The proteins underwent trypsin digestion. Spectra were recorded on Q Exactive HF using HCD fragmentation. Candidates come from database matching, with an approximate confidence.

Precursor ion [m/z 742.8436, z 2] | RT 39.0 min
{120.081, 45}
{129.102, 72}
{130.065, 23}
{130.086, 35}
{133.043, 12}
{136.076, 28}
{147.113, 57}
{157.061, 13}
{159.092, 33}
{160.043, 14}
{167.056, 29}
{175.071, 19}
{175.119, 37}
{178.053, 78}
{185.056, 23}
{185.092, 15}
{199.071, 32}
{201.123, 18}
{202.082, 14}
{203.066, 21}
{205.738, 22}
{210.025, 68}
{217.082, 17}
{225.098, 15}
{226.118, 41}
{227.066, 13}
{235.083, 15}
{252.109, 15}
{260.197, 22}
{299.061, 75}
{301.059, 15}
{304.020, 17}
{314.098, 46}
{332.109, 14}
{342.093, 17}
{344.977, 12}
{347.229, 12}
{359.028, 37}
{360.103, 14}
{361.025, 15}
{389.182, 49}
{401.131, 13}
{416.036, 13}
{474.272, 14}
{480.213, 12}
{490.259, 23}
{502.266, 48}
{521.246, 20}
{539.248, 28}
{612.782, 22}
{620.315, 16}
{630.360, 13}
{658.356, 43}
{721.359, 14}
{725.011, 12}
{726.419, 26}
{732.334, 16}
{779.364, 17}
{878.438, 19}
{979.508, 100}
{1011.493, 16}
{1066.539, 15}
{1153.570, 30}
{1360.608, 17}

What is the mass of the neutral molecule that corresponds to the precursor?
First m/z − 1.00728, then × 2: 1483.673 Da.

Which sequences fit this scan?
DSESSPSDFSVSLK
Match confidence: very strong, 99%

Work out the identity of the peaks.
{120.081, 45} [imm F]
{129.102, 72} [y1-H2O]
{130.065, 23} [none]
{130.086, 35} [y1-NH3]
{133.043, 12} [none]
{136.076, 28} [none]
{147.113, 57} [y1]
{157.061, 13} [none]
{159.092, 33} [none]
{160.043, 14} [none]
{167.056, 29} [none]
{175.071, 19} [a2]
{175.119, 37} [none]
{178.053, 78} [none]
{185.056, 23} [b2-H2O]
{185.092, 15} [none]
{199.071, 32} [none]
{201.123, 18} [none]
{202.082, 14} [none]
{203.066, 21} [b2]
{205.738, 22} [none]
{210.025, 68} [none]
{217.082, 17} [none]
{225.098, 15} [none]
{226.118, 41} [none]
{227.066, 13} [none]
{235.083, 15} [none]
{252.109, 15} [none]
{260.197, 22} [y2]
{299.061, 75} [none]
{301.059, 15} [none]
{304.020, 17} [none]
{314.098, 46} [b3-H2O]
{332.109, 14} [b3]
{342.093, 17} [none]
{344.977, 12} [none]
{347.229, 12} [y3]
{359.028, 37} [none]
{360.103, 14} [none]
{361.025, 15} [none]
{389.182, 49} [none]
{401.131, 13} [b4-H2O]
{416.036, 13} [none]
{474.272, 14} [none]
{480.213, 12} [none]
{490.259, 23} [y9²⁺]
{502.266, 48} [none]
{521.246, 20} [none]
{539.248, 28} [none]
{612.782, 22} [none]
{620.315, 16} [none]
{630.360, 13} [none]
{658.356, 43} [none]
{721.359, 14} [none]
{725.011, 12} [none]
{726.419, 26} [none]
{732.334, 16} [none]
{779.364, 17} [none]
{878.438, 19} [none]
{979.508, 100} [y9]
{1011.493, 16} [none]
{1066.539, 15} [y10]
{1153.570, 30} [y11]
{1360.608, 17} [none]
Probably co-isolated: RSYNVTPPPIEESHPYYQEIYNDR (4+, m/z 742.61): y1 175.12, b4 521.25, b5 620.32, b6 721.36, y10 1360.61